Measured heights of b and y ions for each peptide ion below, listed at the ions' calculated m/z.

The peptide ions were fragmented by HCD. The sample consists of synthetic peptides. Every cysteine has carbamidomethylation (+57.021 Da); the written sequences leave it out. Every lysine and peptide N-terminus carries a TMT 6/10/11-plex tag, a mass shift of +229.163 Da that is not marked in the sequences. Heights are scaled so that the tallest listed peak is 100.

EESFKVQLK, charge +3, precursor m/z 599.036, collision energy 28
359.213 = 39.0 b1
376.276 = 71.0 y1
488.255 = 41.0 b2
489.360 = 34.0 y2
537.376 = 28.0 y5(2+)
540.310 = 92.0 b5(2+)
589.845 = 100.0 b6(2+)
610.910 = 29.0 y6(2+)
617.418 = 56.0 y3
653.874 = 78.0 b7(2+)
654.426 = 68.0 y7(2+)
710.416 = 33.0 b8(2+)
716.487 = 25.0 y4
718.948 = 38.0 y8(2+)
722.356 = 6.0 b4

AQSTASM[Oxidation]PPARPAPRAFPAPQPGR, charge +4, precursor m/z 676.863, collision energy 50
165.100 = 16.9 y3(2+)
175.119 = 91.6 y1
232.140 = 7.0 y2
277.656 = 14.1 y5(2+)
301.207 = 76.1 b1
313.174 = 19.7 y6(2+)
329.193 = 84.5 y3
361.701 = 2.8 y7(2+)
429.266 = 83.1 b2
457.252 = 5.6 y4
516.298 = 53.5 b3
530.299 = 2.8 y15(3+)
548.804 = 2.8 y10(2+)
554.305 = 84.5 y5
562.650 = 4.2 y16(3+)
595.001 = 4.2 y17(3+)
597.331 = 9.9 y11(2+)
617.346 = 70.4 b4
625.342 = 26.8 y6
632.849 = 2.8 y12(2+)
681.375 = 42.3 y13(2+)
688.383 = 63.4 b5
722.394 = 100.0 y7
775.415 = 53.5 b6
843.471 = 8.5 y16(2+)
869.463 = 33.8 y8
891.997 = 2.8 y17(2+)
940.500 = 28.2 y9
1188.626 = 4.2 b21(2+)

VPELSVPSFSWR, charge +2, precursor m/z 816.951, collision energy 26
175.119 = 4.0 y1
329.239 = 100.0 b1
555.334 = 6.0 b3
652.835 = 6.0 y11(2+)
668.418 = 3.0 b4
755.450 = 3.0 b5
779.383 = 11.0 y6
854.518 = 12.0 b6
965.484 = 5.0 y8
1078.568 = 6.0 y9
1185.672 = 1.0 b9
1207.611 = 2.0 y10
1272.704 = 2.0 b10
1304.663 = 91.0 y11
1458.783 = 1.0 b11

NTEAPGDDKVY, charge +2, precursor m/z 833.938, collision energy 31
344.213 = 34.0 b1
445.261 = 21.0 b2
511.771 = 2.0 y7(2+)
574.303 = 100.0 b3
638.407 = 84.0 y3
645.341 = 96.0 b4
693.867 = 56.0 b9(2+)
742.393 = 10.0 b5
743.401 = 65.0 b10(2+)
753.434 = 54.0 y4
799.415 = 4.0 b6
868.461 = 7.0 y5
914.442 = 38.0 b7
925.483 = 8.0 y6
1022.536 = 89.0 y7
1029.469 = 48.0 b8
1093.573 = 34.0 y8
1222.615 = 11.0 y9
1323.663 = 15.0 y10

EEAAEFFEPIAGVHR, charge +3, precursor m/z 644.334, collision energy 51
175.119 = 72.0 y1
270.156 = 2.0 y5(2+)
312.178 = 16.0 y2
359.213 = 52.0 b1
468.268 = 15.0 y4
488.255 = 93.0 b2
513.280 = 1.0 y9(2+)
539.305 = 35.0 y5
559.292 = 100.0 b3
630.330 = 83.0 b4
652.389 = 11.0 y6
749.442 = 22.0 y7
759.372 = 70.0 b5
906.441 = 7.0 b6
1025.553 = 1.0 y9